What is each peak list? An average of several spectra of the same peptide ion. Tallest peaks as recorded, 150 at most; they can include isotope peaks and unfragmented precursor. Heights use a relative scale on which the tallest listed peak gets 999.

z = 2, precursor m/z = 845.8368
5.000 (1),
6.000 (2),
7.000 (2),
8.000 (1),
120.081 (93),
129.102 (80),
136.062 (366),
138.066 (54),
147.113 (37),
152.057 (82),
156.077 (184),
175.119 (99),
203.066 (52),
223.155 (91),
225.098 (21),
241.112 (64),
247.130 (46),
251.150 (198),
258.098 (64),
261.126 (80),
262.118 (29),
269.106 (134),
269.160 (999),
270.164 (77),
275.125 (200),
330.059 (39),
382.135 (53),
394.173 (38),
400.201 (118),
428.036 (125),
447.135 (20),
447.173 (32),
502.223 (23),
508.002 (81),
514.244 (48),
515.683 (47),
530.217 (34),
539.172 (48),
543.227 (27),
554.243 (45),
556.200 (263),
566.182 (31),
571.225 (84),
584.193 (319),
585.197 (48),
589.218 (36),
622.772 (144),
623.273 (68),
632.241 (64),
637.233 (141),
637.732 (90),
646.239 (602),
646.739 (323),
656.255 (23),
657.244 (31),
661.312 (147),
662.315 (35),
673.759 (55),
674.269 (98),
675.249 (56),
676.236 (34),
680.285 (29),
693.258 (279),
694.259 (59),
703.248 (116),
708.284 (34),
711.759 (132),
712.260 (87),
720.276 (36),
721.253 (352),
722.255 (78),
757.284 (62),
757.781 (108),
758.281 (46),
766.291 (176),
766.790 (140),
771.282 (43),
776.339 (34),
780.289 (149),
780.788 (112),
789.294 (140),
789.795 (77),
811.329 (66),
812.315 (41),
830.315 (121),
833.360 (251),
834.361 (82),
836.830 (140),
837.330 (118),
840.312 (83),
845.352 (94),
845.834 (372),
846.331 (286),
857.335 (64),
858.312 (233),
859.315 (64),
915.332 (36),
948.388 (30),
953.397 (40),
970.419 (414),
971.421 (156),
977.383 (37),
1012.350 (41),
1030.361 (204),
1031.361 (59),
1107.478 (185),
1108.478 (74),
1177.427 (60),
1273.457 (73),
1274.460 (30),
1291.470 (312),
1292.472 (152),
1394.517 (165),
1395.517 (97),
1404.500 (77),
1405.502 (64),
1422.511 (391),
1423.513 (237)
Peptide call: SDEDHHHGDFNMHL
Confidence: 0.99
Modifications: none; Molecular formula: C70H95N23O25S; Monoisotopic mass: 1689.6590 Da; Share of listed intensity explained: 77%; Backbone bonds with an ion: 12 of 13; Source protein: High-affinity zinc uptake system protein ZnuA (znuA, P39172); Organism: Escherichia coli; Residues whose order the peaks leave open: S1-D2
Assigned peaks: 120.081: imm. F; 203.066: b(2); 241.112: MH-CO internal; 247.130: HH-CO internal; 251.150: y(2)-H2O; 262.118: FN internal; 269.106: MH internal; 269.160: y(2); 270.164: y(2) isotope; 275.125: HH internal; 382.135: EDH internal; 400.201: y(3); 447.135: b(4); 447.173: HHGD internal; 514.244: y(4); 515.683: b(9)++; 530.217: FNMH internal; 554.243: y(9)++; 556.200: a(5); 566.182: b(5)-H2O; 584.193: b(5); 585.197: b(5) isotope; 589.218: b(10)++; 622.772: y(10)++; 623.273: y(10)++ isotope; 637.233: b(11)-H2O++; 637.732: b(11)-H2O++ isotope; 646.239: b(11)++; 646.739: b(11)++ isotope; 661.312: y(5); 662.315: y(5) isotope; 680.285: y(11)++; 693.258: a(6); 694.259: a(6) isotope; 703.248: b(6)-H2O; 711.759: b(12)++; 712.260: b(12)++ isotope; 721.253: b(6); 722.255: b(6) isotope; 771.282: b(13)-H2O++; 776.339: y(6); 780.289: b(13)++; 780.788: b(13)++ isotope; 830.315: a(7); 833.360: y(7); 834.361: y(7) isotope; 836.830: precursor-H2O++; 837.330: precursor-H2O++ isotope; 845.834: precursor++; 846.331: precursor++ isotope; 858.312: b(7); 859.315: b(7) isotope; 915.332: b(8); 953.397: y(8)-NH3; 970.419: y(8); 971.421: y(8) isotope; 1012.350: b(9)-H2O; 1030.361: b(9); 1031.361: b(9) isotope; 1107.478: y(9); 1108.478: y(9) isotope; 1177.427: b(10); 1273.457: b(11)-H2O; 1274.460: b(11)-H2O isotope; 1291.470: b(11); 1292.472: b(11) isotope; 1394.517: a(12); 1395.517: a(12) isotope; 1404.500: b(12)-H2O; 1405.502: b(12)-H2O isotope; 1422.511: b(12); 1423.513: b(12) isotope

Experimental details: Organism(s): Escherichia coli. The technique used to fragment the peptides was HCD.